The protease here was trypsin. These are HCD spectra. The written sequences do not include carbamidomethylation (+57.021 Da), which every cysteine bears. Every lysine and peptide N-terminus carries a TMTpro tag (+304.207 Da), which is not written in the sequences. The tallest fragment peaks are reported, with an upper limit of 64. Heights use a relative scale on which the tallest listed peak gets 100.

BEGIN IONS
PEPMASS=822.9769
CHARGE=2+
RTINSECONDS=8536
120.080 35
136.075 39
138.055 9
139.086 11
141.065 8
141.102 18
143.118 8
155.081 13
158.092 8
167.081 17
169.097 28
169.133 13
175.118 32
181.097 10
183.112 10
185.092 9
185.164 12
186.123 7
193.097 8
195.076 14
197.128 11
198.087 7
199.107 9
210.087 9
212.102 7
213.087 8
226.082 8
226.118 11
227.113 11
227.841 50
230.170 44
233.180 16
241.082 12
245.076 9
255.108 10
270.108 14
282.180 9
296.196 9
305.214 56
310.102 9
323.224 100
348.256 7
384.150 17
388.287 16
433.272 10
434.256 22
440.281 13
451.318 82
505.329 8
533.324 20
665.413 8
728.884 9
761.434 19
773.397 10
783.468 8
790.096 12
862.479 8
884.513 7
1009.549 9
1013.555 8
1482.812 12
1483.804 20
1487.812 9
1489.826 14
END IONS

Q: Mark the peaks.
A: 451.32 -> y1; 305.21 -> whole tag; 120.08 -> immonium F; 434.26 -> b1; 533.32 -> b2; 761.43 -> b4; 1009.55 -> b6; 862.48 -> b5; 505.33 -> a2; 783.47 -> y4; 1013.56 -> y6; 884.51 -> y5

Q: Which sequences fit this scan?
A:
* EVVETFANK [0.99]

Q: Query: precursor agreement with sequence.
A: Using the theoretical m/z of 822.9763, one obtains an error of +0.8 ppm.